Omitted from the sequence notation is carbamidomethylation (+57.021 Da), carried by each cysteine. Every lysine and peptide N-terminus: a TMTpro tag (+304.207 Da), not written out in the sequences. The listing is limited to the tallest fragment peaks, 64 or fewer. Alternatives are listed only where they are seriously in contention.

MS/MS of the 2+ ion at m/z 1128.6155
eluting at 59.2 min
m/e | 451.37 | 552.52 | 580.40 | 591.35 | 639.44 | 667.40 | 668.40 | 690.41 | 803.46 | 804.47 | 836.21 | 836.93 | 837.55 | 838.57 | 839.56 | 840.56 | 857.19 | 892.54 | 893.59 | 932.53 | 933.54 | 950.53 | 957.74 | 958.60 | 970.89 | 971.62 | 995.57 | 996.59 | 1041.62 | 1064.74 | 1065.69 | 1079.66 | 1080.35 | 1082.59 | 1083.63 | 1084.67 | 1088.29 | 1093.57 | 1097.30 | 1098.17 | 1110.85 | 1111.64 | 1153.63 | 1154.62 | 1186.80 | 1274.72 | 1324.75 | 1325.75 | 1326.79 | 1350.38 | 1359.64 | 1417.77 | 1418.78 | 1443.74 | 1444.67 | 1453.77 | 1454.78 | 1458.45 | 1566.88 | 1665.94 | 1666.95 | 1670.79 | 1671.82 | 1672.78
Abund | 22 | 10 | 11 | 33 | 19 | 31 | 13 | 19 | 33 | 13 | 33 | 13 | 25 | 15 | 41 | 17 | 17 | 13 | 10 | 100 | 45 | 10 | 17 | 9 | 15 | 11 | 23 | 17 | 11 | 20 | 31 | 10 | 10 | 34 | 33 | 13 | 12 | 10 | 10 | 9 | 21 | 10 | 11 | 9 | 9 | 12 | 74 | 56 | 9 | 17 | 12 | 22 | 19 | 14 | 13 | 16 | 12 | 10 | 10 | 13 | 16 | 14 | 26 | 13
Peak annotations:
mz,ion
451.37,y1+
552.52,y2+
591.35,b4+
639.44,y3+
690.41,b5+
803.46,b6+
804.47,b6+ 13C
839.56,y5+
840.56,y5+ 13C
932.53,b7+
933.54,b7+ 13C
1041.62,y7+
1274.72,a11+
1324.75,y10+
1325.75,y10+ 13C
1417.77,b12+
1418.78,b12+ 13C
1453.77,y11+
1454.78,y11+ 13C
1566.88,y12+
1665.94,y13+
1666.95,y13+ 13C
Best match: GGGDVLEPVSSDSLSTK
P(correct): 0.99
Alternatives: none
PTMs: only the fixed ones | Precursor mass error: +1.0 ppm | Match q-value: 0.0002 | Organism: Homo sapiens | Measured neutral mass: 2255.216 Da | Stretches of unproven order: G1-D4, P8-S10, S11-D12, S13-L14

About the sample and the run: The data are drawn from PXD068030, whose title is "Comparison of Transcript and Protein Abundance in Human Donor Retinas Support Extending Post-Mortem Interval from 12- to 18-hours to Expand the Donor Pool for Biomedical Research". Taxonomy: Homo sapiens. Enzyme used for proteolysis: trypsin. Fragment spectra were generated by CID and measured on Orbitrap Eclipse. MS2 resolution: low (0.5 m/z tolerance).